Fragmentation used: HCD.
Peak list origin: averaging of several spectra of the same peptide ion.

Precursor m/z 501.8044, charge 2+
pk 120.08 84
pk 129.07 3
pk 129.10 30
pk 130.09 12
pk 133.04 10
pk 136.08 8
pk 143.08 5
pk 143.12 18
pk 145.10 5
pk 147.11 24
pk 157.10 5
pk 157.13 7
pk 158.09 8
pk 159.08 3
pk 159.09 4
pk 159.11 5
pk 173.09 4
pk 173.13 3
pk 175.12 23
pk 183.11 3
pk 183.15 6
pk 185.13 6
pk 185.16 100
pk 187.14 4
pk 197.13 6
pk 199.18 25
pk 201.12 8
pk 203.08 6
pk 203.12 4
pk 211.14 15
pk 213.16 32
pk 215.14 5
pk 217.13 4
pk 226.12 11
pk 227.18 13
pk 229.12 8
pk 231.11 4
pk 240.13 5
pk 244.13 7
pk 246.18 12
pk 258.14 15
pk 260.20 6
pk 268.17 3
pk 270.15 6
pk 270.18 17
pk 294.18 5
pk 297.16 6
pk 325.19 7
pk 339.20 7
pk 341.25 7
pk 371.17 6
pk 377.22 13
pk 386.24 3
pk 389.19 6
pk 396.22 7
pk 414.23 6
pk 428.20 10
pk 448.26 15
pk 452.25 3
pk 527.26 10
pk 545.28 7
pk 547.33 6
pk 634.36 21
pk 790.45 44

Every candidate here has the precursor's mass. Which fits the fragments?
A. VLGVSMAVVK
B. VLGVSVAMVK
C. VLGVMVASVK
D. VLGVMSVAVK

B fits best. Match counts for b and y ions: 7 for A, 9 for B, 6 for C and 6 for D.

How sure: near certain, 99%
Interpreted peaks:
- a2, 185.16
- y8, 790.45
- b2, 213.16
- y1-H2O, 129.10
- y1, 147.11
- y6, 634.36
- b3, 270.18
- y4, 448.26
- int SVA, 258.14
- y3, 377.22
- y1-NH3, 130.09
- y2, 246.18
- int GVS-H2O, 226.12
- int GVS, 244.13
- int SVAM, 389.19
- y5, 547.33
- int SVA-H2O, 240.13